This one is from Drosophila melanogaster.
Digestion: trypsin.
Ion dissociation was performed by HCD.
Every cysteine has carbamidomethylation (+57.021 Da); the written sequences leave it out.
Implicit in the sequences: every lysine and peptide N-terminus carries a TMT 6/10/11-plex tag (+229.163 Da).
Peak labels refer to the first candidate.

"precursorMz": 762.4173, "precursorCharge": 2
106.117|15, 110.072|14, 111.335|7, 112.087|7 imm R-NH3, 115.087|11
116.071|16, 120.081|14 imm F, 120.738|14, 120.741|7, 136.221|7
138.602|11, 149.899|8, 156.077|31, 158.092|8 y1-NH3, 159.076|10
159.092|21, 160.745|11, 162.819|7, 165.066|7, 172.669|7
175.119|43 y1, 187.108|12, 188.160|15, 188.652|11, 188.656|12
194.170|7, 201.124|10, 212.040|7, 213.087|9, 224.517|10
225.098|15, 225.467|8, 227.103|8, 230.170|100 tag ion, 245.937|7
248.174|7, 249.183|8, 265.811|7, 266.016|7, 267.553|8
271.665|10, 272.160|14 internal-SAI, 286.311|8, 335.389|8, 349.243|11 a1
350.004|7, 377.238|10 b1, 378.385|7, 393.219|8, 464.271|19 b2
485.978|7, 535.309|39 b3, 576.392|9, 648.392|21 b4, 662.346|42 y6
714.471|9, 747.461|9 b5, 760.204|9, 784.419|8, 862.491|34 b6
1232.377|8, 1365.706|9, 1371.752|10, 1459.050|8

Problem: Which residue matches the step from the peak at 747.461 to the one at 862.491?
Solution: The two peaks differ by 115.030; this matches aspartate (D), residue mass 115.027.

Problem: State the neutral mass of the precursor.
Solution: Taking the proton mass 1.00728 off the m/z and then multiplying by 2 gives 1522.820 Da.

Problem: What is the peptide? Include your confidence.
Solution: FSAIVDVTGTER
Reliability: 99%

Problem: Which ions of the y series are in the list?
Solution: y1 and y6.

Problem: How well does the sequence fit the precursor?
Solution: The m/z calculates to 762.4170, so the error is +0.4 ppm.